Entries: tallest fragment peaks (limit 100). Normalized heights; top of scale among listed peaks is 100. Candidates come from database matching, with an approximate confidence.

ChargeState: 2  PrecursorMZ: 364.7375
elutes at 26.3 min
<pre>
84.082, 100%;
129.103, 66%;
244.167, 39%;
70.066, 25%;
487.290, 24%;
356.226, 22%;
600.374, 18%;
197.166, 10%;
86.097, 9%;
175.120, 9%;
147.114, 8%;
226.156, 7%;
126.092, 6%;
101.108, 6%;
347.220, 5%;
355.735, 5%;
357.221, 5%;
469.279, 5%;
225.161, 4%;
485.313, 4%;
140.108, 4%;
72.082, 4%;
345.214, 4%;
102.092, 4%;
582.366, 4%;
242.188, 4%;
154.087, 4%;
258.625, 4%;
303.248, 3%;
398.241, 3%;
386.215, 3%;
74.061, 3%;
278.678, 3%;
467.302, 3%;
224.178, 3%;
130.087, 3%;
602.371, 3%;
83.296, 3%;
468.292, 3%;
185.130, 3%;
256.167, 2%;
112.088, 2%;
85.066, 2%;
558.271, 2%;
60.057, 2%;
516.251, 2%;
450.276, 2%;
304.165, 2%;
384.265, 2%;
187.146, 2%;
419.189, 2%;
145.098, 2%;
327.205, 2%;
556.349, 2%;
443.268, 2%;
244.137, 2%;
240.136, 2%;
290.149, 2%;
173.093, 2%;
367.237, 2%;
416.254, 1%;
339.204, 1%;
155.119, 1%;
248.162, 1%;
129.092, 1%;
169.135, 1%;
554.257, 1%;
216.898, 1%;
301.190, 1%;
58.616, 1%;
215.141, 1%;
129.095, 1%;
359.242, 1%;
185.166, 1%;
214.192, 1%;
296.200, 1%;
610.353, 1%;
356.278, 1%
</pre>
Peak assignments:
147.114	y(1) +K
244.167	y(2) +P
345.214	y(3) +T
416.254	y(4) +A
487.290	y(5) +A
600.374	y(6) +L
242.188	b(2) +KL
384.265	b(4) +AA
485.313	b(5) +T
582.366	b(6) +P
129.103	y(1)-H2O
130.087	y(1)-NH3
226.156	y(2)-H2O
327.205	y(3)-H2O
398.241	y(4)-H2O
469.279	y(5)-H2O
224.178	b(2)-H2O
225.161	b(2)-NH3
296.200	b(3)-NH3
367.237	b(4)-NH3
467.302	b(5)-H2O
101.108	a(1)
214.192	a(2)
355.735	precursor-H2O²⁺
356.226	precursor-NH3²⁺
256.167	internal-LAA
70.066	P immonium
74.061	T immonium
84.082	K-NH3 immonium
86.097	L/I immonium
Candidates, best first:
1. KLAATPK: secure, 99%
PTMs: none
Precursor error: +1.7 ppm
Explained intensity: 76%
From protein: Histone H1.0 (H1-0, P07305)
Organism: Homo sapiens
Residues whose order the peaks leave open: none

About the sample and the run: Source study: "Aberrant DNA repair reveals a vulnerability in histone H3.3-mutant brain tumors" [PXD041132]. Organism: Homo sapiens. Sample conditions: strain: U2OS; material: cells (histone gel bands from total extract). Digestion of the proteins employed trypsin. Peptides were fragmented with HCD and the spectra were recorded on Q Exactive HF.